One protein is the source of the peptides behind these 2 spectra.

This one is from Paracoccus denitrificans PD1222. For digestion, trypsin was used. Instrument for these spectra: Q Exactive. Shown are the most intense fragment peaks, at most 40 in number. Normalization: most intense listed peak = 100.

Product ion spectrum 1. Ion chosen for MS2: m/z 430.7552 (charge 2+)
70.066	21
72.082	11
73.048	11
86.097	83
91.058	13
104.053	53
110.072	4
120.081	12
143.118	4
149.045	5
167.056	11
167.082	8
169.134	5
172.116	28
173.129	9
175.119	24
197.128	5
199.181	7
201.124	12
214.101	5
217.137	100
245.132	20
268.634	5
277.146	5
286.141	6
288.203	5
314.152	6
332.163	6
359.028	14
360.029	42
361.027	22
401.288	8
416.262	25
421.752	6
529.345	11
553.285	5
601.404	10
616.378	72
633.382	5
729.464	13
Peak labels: 175.119 y1 | 416.262 y4 | 529.345 y5 | 616.378 y6 | 729.464 y7 | 245.132 b2 | 332.163 b3 | 314.152 b3-H2O | 217.137 a2 | 421.752 precursor-H2O++ | 173.129 internal LS-CO | 201.124 internal LS | 86.097 Imm-L/I | 104.053 Imm-M
ID: MLSLGLAR
How sure: secure

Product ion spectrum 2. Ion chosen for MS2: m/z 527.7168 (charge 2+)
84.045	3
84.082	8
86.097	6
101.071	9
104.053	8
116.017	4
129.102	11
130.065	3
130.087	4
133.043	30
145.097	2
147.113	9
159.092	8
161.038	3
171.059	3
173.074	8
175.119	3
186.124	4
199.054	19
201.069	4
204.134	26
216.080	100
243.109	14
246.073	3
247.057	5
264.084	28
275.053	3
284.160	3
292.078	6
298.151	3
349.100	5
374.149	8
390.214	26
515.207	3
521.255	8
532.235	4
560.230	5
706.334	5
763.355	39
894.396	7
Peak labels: 147.113 y1 | 204.134 y2 | 390.214 y3 | 521.255 y4 | 706.334 y6 | 763.355 y7 | 894.396 y8 | 292.078 b2 | 349.100 b3 | 129.102 y1-H2O | 130.087 y1-NH3 | 186.124 y2-H2O | 133.043 a1 | 264.084 a2 | 243.109 internal GGQ | 374.149 internal MGGQ | 84.045 Imm-Q-NH3 | 84.082 Imm-K-NH3 | 101.071 Imm-Q | 104.053 Imm-M | 159.092 Imm-W
ID: C[Carbamidomethyl]MGGQMWGK
How sure: secure

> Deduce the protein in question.
Fructose-1,6-bisphosphatase (Pden_1876, A1B377).

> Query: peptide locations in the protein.
MLSLGLAR (11-18), CMGGQMWGK (232-240).

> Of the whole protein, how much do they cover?
Coverage by residue: 17 of 321 (5%).